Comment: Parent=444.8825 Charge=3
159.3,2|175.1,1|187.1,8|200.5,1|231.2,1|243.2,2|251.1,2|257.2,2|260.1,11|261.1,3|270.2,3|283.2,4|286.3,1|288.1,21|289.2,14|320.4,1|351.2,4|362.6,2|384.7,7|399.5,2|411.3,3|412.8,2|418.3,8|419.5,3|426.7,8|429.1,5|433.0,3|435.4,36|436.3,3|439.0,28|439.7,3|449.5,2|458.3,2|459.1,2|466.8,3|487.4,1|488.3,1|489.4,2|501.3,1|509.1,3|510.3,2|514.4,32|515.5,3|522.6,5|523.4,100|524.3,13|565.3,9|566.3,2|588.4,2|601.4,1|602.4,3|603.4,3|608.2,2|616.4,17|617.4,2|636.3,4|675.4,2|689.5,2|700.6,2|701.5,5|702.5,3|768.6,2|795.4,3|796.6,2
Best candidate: TWLHTEFEGGR
Confidence in the match: almost certain, 99%
Runners-up: none
Mods: none; Intensity explained: 54%; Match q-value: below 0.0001
Labelled peaks:
159.3,2 n/a|175.1,1 n/a|187.1,8 n/a|200.5,1 n/a|231.2,1 n/a|243.2,2 n/a|251.1,2 n/a|257.2,2 n/a|260.1,11 a(2)|261.1,3 n/a|270.2,3 n/a|283.2,4 y(5)^2|286.3,1 n/a|288.1,21 b(2)|289.2,14 y(3)|320.4,1 n/a|351.2,4 n/a|362.6,2 n/a|384.7,7 b(6)^2|399.5,2 n/a|411.3,3 n/a|412.8,2 n/a|418.3,8 y(4)|419.5,3 n/a|426.7,8 n/a|429.1,5 n/a|433.0,3 n/a|435.4,36 n/a|436.3,3 n/a|439.0,28 precursor-H2O^3|439.7,3 n/a|449.5,2 n/a|458.3,2 n/a|459.1,2 n/a|466.8,3 y(8)^2|487.4,1 n/a|488.3,1 n/a|489.4,2 n/a|501.3,1 n/a|509.1,3 n/a|510.3,2 n/a|514.4,32 n/a|515.5,3 n/a|522.6,5 n/a|523.4,100 y(9)^2|524.3,13 n/a|565.3,9 y(5)|566.3,2 y(5) isotope|588.4,2 n/a|601.4,1 n/a|602.4,3 n/a|603.4,3 n/a|608.2,2 n/a|616.4,17 y(10)^2|617.4,2 n/a|636.3,4 n/a|675.4,2 n/a|689.5,2 n/a|700.6,2 n/a|701.5,5 n/a|702.5,3 n/a|768.6,2 n/a|795.4,3 y(7)|796.6,2 y(7) isotope

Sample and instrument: Sampled organism(s): Eubacterium limosum. Sample conditions: strain: ATCC 8486; material: cells; medium: defined medium with 50 mM proline betaine; treatment: growth substrate proline betaine. Protease used: trypsin. Data were collected on Orbitrap Fusion. Fragment m/z values are accurate only to about 0.5.